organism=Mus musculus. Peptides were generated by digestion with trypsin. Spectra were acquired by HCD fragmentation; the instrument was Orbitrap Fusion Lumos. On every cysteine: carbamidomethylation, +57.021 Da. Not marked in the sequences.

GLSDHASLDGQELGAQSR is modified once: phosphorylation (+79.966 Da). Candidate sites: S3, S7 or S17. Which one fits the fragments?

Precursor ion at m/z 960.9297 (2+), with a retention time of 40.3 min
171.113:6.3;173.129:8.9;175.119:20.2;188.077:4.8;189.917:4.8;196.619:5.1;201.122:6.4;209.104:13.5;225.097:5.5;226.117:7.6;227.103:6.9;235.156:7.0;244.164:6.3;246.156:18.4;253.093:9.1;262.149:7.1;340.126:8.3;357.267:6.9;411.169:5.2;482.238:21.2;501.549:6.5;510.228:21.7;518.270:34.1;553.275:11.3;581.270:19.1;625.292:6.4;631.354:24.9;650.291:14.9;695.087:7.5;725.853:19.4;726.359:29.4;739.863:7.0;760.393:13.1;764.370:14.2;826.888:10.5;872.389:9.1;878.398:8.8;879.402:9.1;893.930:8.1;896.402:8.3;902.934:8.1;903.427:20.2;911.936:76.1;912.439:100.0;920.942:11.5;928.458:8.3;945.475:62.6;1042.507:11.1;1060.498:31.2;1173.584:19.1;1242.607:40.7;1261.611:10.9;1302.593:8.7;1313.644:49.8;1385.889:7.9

The site is S7: GLSDHAS[Phospho]LDGQELGAQSR. ion(s): b5+ at 510.228 and b6+ at 581.270 | fits: S7 | does not fit: S3. Supporting ion data: y5+ at 518.270, y9+ at 945.475 and y10+ at 1060.498. Fit: S7, not S17.

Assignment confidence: 99%
Matched peaks: 912.439: prec-H3PO4++ M+1, 911.936: prec-H3PO4++, 945.475: y9+, 1313.644: y13-H3PO4+, 1242.607: y12-H3PO4+, 518.270: y5+, 1060.498: y10+, 726.359: y14-H3PO4++ M+1, 631.354: y6+, 510.228: b5+, 482.238: a5+, 175.119: y1+, 725.853: y14-H3PO4++, 1173.584: y11+, 581.270: b6+, 650.291: b7-H3PO4+, 209.104: internal HA, 760.393: y7+, 553.275: a6+, 1042.507: y10-H2O+, 826.888: y16-H3PO4++, 253.093: internal DH, 879.402: b9-H3PO4+ M+1, 173.129: internal LS-CO, 878.398: b9-H3PO4+, 928.458: y9-NH3+, 340.126: internal SDH, 262.149: y2+, 201.122: internal LS, 171.113: b2+, 225.097: internal DH-CO